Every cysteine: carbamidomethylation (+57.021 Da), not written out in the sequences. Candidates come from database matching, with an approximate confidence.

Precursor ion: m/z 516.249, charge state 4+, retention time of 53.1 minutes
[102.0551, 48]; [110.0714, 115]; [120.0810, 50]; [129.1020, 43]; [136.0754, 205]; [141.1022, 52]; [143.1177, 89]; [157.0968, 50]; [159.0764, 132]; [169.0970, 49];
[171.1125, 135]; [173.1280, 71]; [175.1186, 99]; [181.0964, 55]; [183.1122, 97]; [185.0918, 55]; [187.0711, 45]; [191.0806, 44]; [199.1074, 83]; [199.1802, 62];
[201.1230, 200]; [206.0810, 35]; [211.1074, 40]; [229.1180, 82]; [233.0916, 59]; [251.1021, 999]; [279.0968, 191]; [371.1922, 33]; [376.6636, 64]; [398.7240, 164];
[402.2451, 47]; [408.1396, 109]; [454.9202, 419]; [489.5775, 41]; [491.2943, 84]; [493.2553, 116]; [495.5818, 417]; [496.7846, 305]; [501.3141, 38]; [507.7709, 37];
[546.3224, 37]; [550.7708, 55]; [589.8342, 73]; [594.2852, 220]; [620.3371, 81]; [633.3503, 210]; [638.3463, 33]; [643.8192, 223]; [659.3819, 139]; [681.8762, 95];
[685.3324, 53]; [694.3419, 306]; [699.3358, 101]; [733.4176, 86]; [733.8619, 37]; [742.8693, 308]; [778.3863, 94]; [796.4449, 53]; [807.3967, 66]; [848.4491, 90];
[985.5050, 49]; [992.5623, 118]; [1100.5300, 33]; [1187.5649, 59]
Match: DYEVAPTVSDHDLESTKR (prob. 0.99)
Mods: none
Theoretical neutral mass: 2060.9651 Da
Intensity explained: 66%
Cleavages seen: 14 of 17
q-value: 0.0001
Residues the ladder does not order: D1-Y2, S15-K17
Peak annotations: 102.0551 -> immonium E; 110.0714 -> immonium H; 136.0754 -> immonium Y; 141.1022 -> int. AP-CO; 143.1177 -> int. VA-CO; 169.0970 -> int. AP; 171.1125 -> int. VA; 173.1280 -> int. TV-CO; 175.1186 -> y1; 181.0964 -> int. PT-H2O; 183.1122 -> int. TV-H2O; 199.1074 -> int. PT; 201.1230 -> int. TV; 211.1074 -> int. EV-H2O; 229.1180 -> int. EV; 251.1021 -> a2; 279.0968 -> b2; 408.1396 -> b3; 491.2943 -> y4; 493.2553 -> y8 2+; 495.5818 -> y13 3+; 550.7708 -> y9 2+; 594.2852 -> y10 2+; 620.3371 -> y5; 643.8192 -> y11 2+; 685.3324 -> y12-H2O 2+; 694.3419 -> y12 2+; 733.4176 -> y6; 733.8619 -> y13-H2O 2+; 742.8693 -> y13 2+; 778.3863 -> y14 2+; 848.4491 -> y7; 985.5050 -> y8; 1100.5300 -> y9; 1187.5649 -> y10

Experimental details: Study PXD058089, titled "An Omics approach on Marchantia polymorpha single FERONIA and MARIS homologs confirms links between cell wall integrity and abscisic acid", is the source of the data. Species sampled: Marchantia polymorpha. Sample conditions: run type: fraction series; material: thallus with rhizoids; pooled conditions: Tak-1, Tak-2, Mpfer-1, Mpmri-1; extract: strong cation exchange fractionation; fraction: SCX fraction 6. Enzyme: trypsin. Instrument = Q Exactive Plus; fragmentation = HCD.